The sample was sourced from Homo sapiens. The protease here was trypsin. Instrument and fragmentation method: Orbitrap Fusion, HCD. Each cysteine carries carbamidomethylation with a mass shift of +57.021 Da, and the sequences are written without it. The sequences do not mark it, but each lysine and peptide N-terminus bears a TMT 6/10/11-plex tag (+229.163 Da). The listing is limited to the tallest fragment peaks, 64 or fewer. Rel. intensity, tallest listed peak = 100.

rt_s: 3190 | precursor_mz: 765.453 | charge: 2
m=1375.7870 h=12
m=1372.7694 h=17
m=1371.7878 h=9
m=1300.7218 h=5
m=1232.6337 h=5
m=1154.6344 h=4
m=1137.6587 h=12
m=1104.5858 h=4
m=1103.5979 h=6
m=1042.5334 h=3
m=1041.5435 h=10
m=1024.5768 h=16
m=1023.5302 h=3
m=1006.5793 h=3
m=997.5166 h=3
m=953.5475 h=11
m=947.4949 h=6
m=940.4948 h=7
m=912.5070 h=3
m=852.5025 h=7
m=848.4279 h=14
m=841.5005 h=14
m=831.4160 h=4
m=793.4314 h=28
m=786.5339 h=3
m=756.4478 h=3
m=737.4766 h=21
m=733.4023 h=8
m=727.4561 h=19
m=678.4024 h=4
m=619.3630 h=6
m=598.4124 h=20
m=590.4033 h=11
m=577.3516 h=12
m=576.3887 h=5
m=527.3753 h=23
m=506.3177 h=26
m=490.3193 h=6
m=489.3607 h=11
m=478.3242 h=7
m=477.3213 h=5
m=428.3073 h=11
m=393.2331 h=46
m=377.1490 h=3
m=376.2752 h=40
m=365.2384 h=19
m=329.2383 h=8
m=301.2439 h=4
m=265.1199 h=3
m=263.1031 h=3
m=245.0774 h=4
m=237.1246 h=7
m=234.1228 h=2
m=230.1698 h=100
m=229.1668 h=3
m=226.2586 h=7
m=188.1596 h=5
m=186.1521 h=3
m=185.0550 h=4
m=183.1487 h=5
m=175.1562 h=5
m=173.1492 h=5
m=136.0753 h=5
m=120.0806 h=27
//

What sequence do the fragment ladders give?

At charge 2+, a precursor m/z of 765.453 gives a neutral mass of 1528.891 Da.

y series, C-terminal residue first, counted from water plus a proton (19.018):
y1 376.2752: +357.2574 = K(+229.16)
y2 489.3607: +113.0855 = L/I
y3 590.4033: +101.0426 = T
y4 737.4766: +147.0733 = F
y5 852.5025: +115.0259 = D
y6 953.5475: +101.0450 = T
y7 1024.5768: +71.0293 = A
y8 1137.6587: +113.0819 = L/I
From the final y ion to the whole peptide (MH+): 392.24 = Y with the terminal +229.16

We read the b series from the N-terminus, starting from a proton (1.007):
b1 393.2331: +392.2258 = Y with the terminal +229.16
b2 506.3177: +113.0846 = L/I
b3 577.3516: +71.0339 = A
b4 678.4024: +101.0508 = T
b5 793.4314: +115.0290 = D
b6 940.4948: +147.0634 = F
b7 1041.5435: +101.0487 = T
b8 1154.6344: +113.0909 = L/I
From: last b ion; to: whole peptide (MH+ - H2O); difference: 357.25 = K(+229.16)

The matching sequence is YIATDFTLK, which has a calculated mass of 1528.891 Da. These steps cannot tell L from I.

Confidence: very strong, 99%
Labelled peaks: y_1 376.2752 | y_2 489.3607 | y_3 590.4033 | y_4 737.4766 | y_5 852.5025 | y_6 953.5475 | y_7 1024.5768 | y_8 1137.6587 | b_1 393.2331 | b_2 506.3177 | b_3 577.3516 | b_4 678.4024 | b_5 793.4314 | b_6 940.4948 | b_7 1041.5435 | b_8 1154.6344 | y_7-H2O 1006.5793 | b_7-H2O 1023.5302 | a_1 365.2384 | a_2 478.3242 | a_6 912.5070 | parent-H2O²⁺ 756.4478 | int DF 263.1031 | Imm-F 120.0806 | Imm-Y 136.0753 | whole tag 230.1698